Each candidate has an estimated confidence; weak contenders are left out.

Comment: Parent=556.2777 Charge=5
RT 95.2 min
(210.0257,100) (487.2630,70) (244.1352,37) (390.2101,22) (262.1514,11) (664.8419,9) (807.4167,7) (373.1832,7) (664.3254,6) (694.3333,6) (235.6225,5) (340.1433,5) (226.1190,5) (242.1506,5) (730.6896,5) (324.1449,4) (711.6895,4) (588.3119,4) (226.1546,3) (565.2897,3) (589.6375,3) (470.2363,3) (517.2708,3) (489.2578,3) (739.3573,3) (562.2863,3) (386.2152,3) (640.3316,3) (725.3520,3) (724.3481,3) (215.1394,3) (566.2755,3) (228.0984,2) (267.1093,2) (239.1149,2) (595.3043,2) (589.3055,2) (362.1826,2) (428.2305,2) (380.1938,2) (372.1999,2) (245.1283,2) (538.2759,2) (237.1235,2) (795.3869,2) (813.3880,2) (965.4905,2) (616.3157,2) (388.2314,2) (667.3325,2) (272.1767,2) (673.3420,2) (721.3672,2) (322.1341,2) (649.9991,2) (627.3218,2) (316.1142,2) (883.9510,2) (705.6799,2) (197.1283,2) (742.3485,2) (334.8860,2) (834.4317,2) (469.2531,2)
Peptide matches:
1. GALWHEIPKQFHTHTYADGTPQSR, 99%
Modifications: none | Calculated mass: 2776.3470 Da | Error: +1.8 ppm | Matched intensity: 56% | Bond coverage: 12 of 23 | Source protein: Dnaj-like protein (LtaPh_3011400, A0A640KMY6) | Organism: Leishmania tarentolae
Fragment matches: 226.1190 is int PQ, 226.1546 is int PK, 235.6225 is y4-NH3(2+), 239.1149 is int HT, 242.1506 is b3, 244.1352 is y4(2+), 245.1283 is y2-NH3, 262.1514 is y2, 267.1093 is int HE, 324.1449 is int WH, 362.1826 is int HEI-H2O, 372.1999 is y3-H2O, 373.1832 is y3-NH3, 380.1938 is int HEI, 390.2101 is y3, 428.2305 is b4, 469.2531 is y4-H2O, 470.2363 is y4-NH3, 487.2630 is y4, 565.2897 is b5, 566.2755 is int LWHE, 588.3119 is y5, 595.3043 is b15(3+), 627.3218 is y6-H2O, 673.3420 is b17(3+), 694.3333 is b6, 711.6895 is b18(3+), 730.6896 is b19(3+), 742.3485 is y7-H2O, 807.4167 is b7, 813.3880 is y8-H2O, 883.9510 is b15-NH3(2+)

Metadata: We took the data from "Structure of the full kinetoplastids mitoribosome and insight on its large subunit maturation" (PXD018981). Species listed for the study: Leishmania tarentolae and Trypanosoma cruzi cruzi. Enzyme used for proteolysis: trypsin. MS instrument: Q Exactive | fragmentation: HCD.